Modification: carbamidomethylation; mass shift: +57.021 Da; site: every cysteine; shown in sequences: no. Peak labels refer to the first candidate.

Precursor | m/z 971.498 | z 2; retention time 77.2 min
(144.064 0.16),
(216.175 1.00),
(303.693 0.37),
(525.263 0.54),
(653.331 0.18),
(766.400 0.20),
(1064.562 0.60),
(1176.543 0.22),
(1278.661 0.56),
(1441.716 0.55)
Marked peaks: 525.263 = y5 | 653.331 = y6 | 766.400 = y7 | 1064.562 = y10 | 1278.661 = y12 | 1441.716 = y13
Best match: KETAAYDVAQVLQSAGYK
Estimated confidence: 0.90
PTMs: none
Molecular formula: C86H136N22O29
Monoisotopic mass: 1940.9844 Da
Share of listed intensity explained: 60%
Backbone bonds with an ion: 6 of 17
Protein match: CoA-binding protein (IGS65_006360, A0AAX1K0T3)
Protein's organism: Streptococcus mutans
Stretches of unproven order: K1-A5, D7-V8, A9-V11, S14-K18

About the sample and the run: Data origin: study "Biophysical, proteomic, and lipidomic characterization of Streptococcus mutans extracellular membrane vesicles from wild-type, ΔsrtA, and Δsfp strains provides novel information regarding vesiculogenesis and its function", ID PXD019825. Taxon: Streptococcus mutans serotype C. Recorded for this sample: material: cytoplasmic membrane; medium: Terleckyj defined medium; genotype: sfp deletion. The digestion used trypsin. The spectra were recorded on Q Exactive HF.